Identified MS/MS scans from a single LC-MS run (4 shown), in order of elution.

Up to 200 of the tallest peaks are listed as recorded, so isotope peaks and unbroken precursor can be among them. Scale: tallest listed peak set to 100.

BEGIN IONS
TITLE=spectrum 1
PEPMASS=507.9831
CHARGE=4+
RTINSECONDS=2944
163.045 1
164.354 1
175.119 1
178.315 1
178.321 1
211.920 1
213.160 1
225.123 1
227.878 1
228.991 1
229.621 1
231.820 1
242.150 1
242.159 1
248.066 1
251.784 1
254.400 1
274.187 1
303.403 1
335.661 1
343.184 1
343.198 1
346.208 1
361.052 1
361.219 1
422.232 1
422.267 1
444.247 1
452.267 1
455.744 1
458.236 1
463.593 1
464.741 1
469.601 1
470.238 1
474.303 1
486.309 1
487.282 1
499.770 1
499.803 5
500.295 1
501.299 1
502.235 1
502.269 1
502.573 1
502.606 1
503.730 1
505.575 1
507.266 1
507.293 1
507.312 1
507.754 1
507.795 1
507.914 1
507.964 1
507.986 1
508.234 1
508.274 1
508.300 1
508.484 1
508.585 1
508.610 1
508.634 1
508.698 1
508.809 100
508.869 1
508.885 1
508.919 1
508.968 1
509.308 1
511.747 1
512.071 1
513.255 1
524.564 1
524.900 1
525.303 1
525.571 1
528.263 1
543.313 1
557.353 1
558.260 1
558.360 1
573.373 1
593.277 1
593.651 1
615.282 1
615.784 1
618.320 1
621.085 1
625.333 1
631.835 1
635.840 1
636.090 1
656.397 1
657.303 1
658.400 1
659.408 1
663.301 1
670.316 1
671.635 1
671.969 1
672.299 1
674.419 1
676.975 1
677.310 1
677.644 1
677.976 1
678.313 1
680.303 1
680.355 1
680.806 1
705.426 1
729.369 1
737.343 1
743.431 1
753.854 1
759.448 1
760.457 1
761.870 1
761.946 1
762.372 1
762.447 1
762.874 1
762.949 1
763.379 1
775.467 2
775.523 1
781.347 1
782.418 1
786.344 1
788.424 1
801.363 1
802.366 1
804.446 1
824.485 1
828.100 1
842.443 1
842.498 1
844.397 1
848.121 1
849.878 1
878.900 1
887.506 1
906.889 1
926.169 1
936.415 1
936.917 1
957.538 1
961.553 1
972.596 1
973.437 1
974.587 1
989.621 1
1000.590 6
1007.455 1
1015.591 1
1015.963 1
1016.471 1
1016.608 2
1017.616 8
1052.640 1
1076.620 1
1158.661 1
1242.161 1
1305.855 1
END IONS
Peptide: TVDHMKDEAANFPDPADR, probability 90%
Formula: C85H129N25O31S | Theoretical neutral mass: 2027.9007 Da | Precursor error: +1.3 ppm | Observed mass: 2027.903 Da
Matched peaks:
175.119 → y1
229.621 → y4^2+
335.661 → y6^2+
458.236 → y4
470.238 → c4
503.730 → parent-17^4+
524.564 → b14^3+
524.900 → b14^3+ isotope
558.260 → c10^2+
615.282 → c11^2+
615.784 → c11^2+ isotope
670.316 → y6
676.975 → parent^3+
680.303 → b12^2+
680.806 → b12^2+ isotope
729.369 → c6
737.343 → c13^2+
786.344 → b14^2+
801.363 → z7
802.366 → z7 isotope
844.397 → c7
878.900 → c16^2+
906.889 → z16^2+
936.415 → c17^2+
936.917 → c17^2+ isotope
973.437 → c8

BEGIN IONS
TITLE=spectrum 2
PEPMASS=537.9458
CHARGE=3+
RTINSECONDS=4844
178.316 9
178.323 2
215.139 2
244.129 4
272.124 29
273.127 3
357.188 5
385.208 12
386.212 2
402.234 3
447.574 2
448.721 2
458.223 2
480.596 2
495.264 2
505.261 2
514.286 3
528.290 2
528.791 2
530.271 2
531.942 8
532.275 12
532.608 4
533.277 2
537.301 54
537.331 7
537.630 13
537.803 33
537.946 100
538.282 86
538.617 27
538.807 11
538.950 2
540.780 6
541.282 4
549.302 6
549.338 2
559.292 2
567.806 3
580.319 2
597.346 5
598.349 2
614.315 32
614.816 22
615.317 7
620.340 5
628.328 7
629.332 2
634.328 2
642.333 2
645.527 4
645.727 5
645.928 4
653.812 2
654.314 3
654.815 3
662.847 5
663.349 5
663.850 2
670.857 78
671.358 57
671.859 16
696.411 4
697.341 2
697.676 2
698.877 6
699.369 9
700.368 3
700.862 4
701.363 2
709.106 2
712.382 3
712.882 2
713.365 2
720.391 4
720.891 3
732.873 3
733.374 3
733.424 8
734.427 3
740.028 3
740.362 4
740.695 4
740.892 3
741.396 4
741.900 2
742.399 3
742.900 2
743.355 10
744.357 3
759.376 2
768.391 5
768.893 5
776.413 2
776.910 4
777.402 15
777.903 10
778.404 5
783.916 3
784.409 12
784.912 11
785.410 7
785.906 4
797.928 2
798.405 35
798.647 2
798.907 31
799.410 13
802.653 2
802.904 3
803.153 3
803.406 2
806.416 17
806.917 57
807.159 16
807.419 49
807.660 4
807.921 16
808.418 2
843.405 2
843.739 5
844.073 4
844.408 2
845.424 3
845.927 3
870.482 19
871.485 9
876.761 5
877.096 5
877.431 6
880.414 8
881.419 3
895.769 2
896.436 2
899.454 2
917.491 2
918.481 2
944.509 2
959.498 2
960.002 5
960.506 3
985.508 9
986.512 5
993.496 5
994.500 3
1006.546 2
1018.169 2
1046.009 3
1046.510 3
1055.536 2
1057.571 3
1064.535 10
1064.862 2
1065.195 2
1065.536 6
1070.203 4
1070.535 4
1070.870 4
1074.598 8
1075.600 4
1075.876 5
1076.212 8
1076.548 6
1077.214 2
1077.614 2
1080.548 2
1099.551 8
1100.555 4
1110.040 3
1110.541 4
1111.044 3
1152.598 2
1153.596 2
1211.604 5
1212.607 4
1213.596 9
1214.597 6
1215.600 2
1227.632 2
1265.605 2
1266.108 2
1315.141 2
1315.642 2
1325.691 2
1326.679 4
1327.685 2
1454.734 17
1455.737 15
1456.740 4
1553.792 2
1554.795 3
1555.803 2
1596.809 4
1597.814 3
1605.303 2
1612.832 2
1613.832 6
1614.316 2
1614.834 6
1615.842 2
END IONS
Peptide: DGVLFALHDNNLQR, probability 99%
Formula: C70H110N22O22 | Theoretical neutral mass: 1610.8165 Da | Precursor error: -0.6 ppm | Observed mass: 1610.816 Da
Matched peaks:
244.129 → a3
272.124 → b3
273.127 → b3 isotope
385.208 → b4
386.212 → b4 isotope
402.234 → c4
447.574 → y11^3+
448.721 → y7^2+
480.596 → y12^3+
505.261 → y8^2+
514.286 → z4
531.942 → parent-18^3+
532.275 → b5
533.277 → b5 isotope
537.946 → parent^3+
538.282 → parent^3+ isotope
538.617 → parent^3+ 2nd isotope
538.950 → parent^3+ 3rd isotope
540.780 → y9^2+
541.282 → y9^2+ isotope
549.302 → c5
614.315 → y10^2+
614.816 → y10^2+ isotope
615.317 → y10^2+ 2nd isotope
620.340 → c6
628.328 → z5
629.332 → z5+1
662.847 → z11^2+
663.349 → z11^2+ isotope
663.850 → z11^2+ 2nd isotope
670.857 → y11^2+
671.358 → y11^2+ isotope
671.859 → y11^2+ 2nd isotope
712.382 → z12^2+
712.882 → z12^2+ isotope
720.391 → y12^2+
720.891 → y12^2+ isotope
733.424 → c7
734.427 → c7 isotope
740.892 → z13^2+
741.396 → z13^2+ isotope
741.900 → z13^2+ 2nd isotope
742.399 → z13^2+ 3rd isotope
743.355 → z6
744.357 → z6+1
759.376 → y6
806.416 → parent^2+
870.482 → c8
871.485 → c8 isotope
880.414 → z7
881.419 → z7+1
896.436 → y7
985.508 → c9
986.512 → c9 isotope
993.496 → z8
994.500 → z8+1
1064.535 → z9
1065.536 → z9+1
1080.548 → y9
1099.551 → c10
1100.555 → c10 isotope
1211.604 → z10
1212.607 → z10+1
1213.596 → c11
1214.597 → c11 isotope
1215.600 → c11 2nd isotope
1227.632 → y10
1325.691 → z11+1
1326.679 → c12
1327.685 → c12 isotope
1454.734 → c13
1455.737 → c13 isotope
1456.740 → c13 2nd isotope

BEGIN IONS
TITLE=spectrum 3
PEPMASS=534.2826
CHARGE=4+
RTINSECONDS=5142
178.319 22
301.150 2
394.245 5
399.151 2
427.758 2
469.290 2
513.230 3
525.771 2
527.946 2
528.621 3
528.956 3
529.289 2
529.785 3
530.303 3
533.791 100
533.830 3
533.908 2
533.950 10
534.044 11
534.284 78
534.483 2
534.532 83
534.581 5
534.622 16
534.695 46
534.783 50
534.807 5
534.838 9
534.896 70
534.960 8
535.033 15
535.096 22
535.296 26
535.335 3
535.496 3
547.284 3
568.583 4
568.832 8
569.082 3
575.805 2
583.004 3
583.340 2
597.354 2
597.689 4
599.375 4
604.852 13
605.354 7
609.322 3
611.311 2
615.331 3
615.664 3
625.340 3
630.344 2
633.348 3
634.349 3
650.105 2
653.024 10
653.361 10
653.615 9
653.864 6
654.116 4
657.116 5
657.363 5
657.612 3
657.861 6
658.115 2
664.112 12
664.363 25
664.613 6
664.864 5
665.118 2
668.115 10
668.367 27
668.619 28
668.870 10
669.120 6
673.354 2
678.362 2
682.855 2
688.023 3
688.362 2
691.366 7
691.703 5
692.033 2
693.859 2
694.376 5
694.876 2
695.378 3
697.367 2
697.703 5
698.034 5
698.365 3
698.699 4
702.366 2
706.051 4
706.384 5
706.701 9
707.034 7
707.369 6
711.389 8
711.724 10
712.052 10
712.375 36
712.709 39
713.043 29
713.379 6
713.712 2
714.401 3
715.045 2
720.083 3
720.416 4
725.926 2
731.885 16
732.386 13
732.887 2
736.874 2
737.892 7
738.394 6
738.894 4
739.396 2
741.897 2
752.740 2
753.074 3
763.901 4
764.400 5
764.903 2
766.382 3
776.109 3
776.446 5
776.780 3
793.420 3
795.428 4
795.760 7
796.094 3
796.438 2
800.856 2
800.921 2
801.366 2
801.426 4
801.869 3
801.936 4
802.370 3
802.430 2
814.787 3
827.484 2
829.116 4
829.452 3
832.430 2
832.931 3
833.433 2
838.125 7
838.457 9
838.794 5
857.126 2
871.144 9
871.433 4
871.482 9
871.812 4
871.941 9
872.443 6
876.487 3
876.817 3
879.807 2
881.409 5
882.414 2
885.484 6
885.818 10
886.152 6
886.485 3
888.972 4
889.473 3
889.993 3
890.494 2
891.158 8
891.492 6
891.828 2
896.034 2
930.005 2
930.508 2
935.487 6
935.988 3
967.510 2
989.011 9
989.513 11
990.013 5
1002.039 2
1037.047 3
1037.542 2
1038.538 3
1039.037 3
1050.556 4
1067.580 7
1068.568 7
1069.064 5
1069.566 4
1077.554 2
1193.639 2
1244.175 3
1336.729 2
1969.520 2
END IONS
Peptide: TFKAPDSLAEQIAHHLAER, probability 90%
Formula: C94H148N28O29 | Theoretical neutral mass: 2133.0967 Da | Precursor error: +2.1 ppm | Observed mass: 2133.101 Da
Matched peaks:
394.245 → c3
529.785 → z9^2+
534.284 → parent^4+
534.532 → parent^4+ isotope
609.322 → z5
625.340 → y5
678.362 → y18^3+
737.892 → y13^2+
738.394 → y13^2+ isotope
738.894 → y13^2+ 2nd isotope
739.396 → y13^2+ 3rd isotope
763.901 → c14^2+
764.400 → c7
832.430 → c15^2+
832.931 → c15^2+ isotope
833.433 → y7
871.433 → z16^2+
871.941 → b16-17^2+
872.443 → b16-17^2+ isotope
888.972 → c16^2+
889.473 → c16^2+ isotope
935.487 → z17^2+
935.988 → z17^2+ isotope
989.011 → c18^2+
989.513 → c18^2+ isotope
990.013 → c18^2+ 2nd isotope
1077.554 → c10

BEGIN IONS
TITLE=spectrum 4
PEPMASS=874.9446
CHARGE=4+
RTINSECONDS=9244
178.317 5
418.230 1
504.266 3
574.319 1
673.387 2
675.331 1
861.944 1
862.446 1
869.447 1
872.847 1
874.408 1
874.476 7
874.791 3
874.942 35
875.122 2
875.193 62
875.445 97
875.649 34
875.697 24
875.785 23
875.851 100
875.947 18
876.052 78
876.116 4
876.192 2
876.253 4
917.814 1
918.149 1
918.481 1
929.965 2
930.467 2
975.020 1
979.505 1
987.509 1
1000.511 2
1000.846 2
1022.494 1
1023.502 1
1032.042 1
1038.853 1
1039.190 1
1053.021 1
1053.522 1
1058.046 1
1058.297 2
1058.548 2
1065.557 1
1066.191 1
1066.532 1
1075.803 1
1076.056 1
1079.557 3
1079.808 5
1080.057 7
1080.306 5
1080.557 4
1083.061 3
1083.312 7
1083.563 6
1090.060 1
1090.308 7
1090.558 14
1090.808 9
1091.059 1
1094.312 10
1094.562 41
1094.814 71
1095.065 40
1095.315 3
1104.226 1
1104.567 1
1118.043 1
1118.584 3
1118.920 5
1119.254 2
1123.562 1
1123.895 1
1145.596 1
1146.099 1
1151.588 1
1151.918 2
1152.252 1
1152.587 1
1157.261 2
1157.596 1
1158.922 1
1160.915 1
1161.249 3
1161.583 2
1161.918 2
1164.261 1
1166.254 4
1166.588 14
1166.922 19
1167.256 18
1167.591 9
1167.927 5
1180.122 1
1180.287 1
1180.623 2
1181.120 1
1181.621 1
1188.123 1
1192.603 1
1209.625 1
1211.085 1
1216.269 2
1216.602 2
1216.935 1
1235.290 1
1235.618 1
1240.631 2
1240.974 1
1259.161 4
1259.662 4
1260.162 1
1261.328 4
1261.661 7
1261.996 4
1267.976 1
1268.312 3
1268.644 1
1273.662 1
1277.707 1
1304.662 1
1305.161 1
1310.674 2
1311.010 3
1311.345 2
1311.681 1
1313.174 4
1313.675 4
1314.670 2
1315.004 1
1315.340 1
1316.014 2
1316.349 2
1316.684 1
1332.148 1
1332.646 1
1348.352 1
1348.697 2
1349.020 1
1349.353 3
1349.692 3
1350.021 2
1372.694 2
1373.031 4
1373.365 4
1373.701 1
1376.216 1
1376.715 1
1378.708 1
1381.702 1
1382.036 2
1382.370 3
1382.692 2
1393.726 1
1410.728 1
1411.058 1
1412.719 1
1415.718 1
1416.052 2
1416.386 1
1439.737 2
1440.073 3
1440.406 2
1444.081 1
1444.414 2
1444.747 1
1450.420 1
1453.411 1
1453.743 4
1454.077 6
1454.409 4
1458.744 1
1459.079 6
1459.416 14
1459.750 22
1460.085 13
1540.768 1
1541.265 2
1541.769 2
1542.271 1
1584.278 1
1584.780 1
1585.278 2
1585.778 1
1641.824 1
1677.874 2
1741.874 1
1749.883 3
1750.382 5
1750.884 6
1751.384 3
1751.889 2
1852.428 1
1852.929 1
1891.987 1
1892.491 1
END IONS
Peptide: ATLDEQMFWIPSNKPLDTEWLETVPAHLSK, probability 90%
Formula: C160H242N38O48S | Theoretical neutral mass: 3495.7384 Da | Precursor error: +3.1 ppm | Observed mass: 3495.749 Da
Matched peaks:
418.230 → c4
504.266 → y13^3+
675.331 → c6
861.944 → z15^2+
862.446 → z15^2+ isotope
874.942 → parent^4+
875.193 → parent^4+ isotope
875.445 → parent^4+ 2nd isotope
875.697 → parent^4+ 3rd isotope
1053.021 → c18^2+
1053.522 → c18^2+ isotope
1083.061 → y19^2+
1083.563 → y19^2+ isotope
1166.254 → parent^3+
1166.588 → parent^3+ isotope
1166.922 → parent^3+ 2nd isotope
1167.256 → parent^3+ 3rd isotope
1180.122 → z21^2+
1180.623 → z21^2+ isotope
1181.120 → z21^2+ 2nd isotope
1181.621 → z21^2+ 3rd isotope
1188.123 → y21^2+
1393.726 → z12
1540.768 → z26^2+
1541.265 → z26^2+ isotope
1541.769 → z26^2+ 2nd isotope
1542.271 → z26^2+ 3rd isotope
1584.278 → c27^2+
1584.780 → c27^2+ isotope
1585.278 → c27^2+ 2nd isotope
1585.778 → c27^2+ 3rd isotope

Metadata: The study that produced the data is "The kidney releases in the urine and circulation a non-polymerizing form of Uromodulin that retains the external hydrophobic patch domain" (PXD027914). The proteins underwent trypsin digestion. Acquired with EThcD fragmentation.